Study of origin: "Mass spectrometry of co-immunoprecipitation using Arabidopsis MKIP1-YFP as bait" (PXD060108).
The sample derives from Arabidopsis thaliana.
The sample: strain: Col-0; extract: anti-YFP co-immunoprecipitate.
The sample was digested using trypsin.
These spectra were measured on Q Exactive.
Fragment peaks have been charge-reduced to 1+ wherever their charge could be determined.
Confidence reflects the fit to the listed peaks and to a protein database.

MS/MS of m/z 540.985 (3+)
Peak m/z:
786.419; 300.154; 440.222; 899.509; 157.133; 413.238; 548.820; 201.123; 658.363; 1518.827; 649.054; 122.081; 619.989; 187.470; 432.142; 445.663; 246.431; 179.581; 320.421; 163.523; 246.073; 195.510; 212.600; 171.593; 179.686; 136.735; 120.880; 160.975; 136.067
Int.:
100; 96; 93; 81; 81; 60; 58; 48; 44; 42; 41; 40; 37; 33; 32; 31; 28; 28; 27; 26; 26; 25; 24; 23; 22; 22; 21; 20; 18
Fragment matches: a2 at 157.13, b3 at 300.15, b4 at 413.24, y5 at 658.36, y6 at 786.42, y7 at 899.51
Likeliest peptide: AIDILPVIQQQQVR
Confidence in the match: strong
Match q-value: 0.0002